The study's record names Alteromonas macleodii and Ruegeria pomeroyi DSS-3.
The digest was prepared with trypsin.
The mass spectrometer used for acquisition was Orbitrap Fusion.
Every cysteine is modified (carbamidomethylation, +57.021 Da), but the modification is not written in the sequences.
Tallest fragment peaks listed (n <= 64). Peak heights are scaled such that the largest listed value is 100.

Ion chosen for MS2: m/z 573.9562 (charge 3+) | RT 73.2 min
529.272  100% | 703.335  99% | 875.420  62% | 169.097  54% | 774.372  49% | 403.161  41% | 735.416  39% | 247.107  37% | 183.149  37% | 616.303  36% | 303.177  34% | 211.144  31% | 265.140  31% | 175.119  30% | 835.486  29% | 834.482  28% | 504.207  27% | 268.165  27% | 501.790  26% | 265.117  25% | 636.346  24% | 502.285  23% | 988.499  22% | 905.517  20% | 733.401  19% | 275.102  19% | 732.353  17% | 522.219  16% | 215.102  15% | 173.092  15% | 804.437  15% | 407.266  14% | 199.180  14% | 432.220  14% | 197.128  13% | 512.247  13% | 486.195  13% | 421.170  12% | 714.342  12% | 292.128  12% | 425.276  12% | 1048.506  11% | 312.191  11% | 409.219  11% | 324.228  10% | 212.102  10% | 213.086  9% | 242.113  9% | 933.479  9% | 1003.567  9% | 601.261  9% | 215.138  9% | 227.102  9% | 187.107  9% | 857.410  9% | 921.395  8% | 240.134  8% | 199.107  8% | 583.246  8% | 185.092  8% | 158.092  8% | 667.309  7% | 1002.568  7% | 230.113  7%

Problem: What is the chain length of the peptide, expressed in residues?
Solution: Residue count: 16.

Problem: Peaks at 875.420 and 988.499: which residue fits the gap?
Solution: gap=113.079; residue=leucine or isoleucine (L/I); residue mass=113.084

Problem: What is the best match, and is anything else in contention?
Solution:
* EYQTPIITASSPEGAR - high

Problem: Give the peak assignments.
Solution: y5 at 529.272 | y7 at 703.335 | y9 at 875.420 | y8 at 774.372 | b3-H2O at 403.161 | PI-CO internal at 183.149 | y6 at 616.303 | y3 at 303.177 | PI internal at 211.144 | y5++ at 265.140 | y1 at 175.119 | b4-H2O at 504.207 | a2 at 265.117 | y10 at 988.499 | b2-H2O at 275.102 | b6 at 732.353 | b4 at 522.219 | TA internal at 173.092 | y4 at 432.220 | IT-H2O internal at 197.128 | y5-NH3 at 512.247 | b3 at 421.170 | b6-H2O at 714.342 | YQ internal at 292.128 | TPII internal at 425.276 | TPI internal at 312.191 | PII internal at 324.228 | QT-H2O internal at 212.102 | b5-H2O at 601.261 | IT internal at 215.138 | PE internal at 227.102 | y9-H2O at 857.410 | TP internal at 199.107 | SP internal at 185.092 | y1-NH3 at 158.092 | QT internal at 230.113
Likely interfering peptide: AAPAVVNIYAR (2+), giving b3 at 240.134 | y3 at 409.219 | y5 at 636.346 | y6 at 735.416 | y7 at 834.482 | y8 at 905.517 | y9 at 1002.568